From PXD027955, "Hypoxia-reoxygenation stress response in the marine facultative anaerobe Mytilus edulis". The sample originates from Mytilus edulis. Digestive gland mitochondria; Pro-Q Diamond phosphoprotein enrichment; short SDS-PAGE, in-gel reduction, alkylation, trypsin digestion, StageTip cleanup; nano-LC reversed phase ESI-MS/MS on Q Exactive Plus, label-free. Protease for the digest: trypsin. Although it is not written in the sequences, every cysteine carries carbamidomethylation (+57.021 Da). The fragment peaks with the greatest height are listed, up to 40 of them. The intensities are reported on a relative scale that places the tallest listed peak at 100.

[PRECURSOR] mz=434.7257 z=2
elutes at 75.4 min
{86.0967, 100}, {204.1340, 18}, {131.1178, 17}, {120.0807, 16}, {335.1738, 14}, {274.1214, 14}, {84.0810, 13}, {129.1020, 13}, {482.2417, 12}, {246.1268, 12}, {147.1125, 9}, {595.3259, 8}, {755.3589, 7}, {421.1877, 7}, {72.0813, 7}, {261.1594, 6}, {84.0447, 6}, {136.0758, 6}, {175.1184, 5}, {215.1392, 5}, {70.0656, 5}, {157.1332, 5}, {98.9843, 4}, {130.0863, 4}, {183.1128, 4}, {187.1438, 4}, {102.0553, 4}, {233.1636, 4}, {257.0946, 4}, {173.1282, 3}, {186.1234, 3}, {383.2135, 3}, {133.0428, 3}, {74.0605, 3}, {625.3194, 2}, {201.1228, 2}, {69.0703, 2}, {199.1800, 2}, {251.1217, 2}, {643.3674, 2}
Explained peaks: K-NH3 immonium 84.08; L/I immonium 86.10; F immonium 120.08; y1-H2O 129.10; y1-NH3 130.09; C(cam) immonium 133.04; y1 147.11; y2-H2O 186.12; y2 204.13; IF-CO internal 233.16; a2 246.13; IF internal 261.16; b2 274.12; y3 335.17; CIF internal 421.19; y4 482.24; y5 595.33; y6 755.36
Best hit: LCIFMGK
Estimated confidence: very strong
Calculated mass: 867.4347 Da
Cleavages seen: 6 of 6
Precursor neutral mass: 867.437 Da
Order taken from the database: none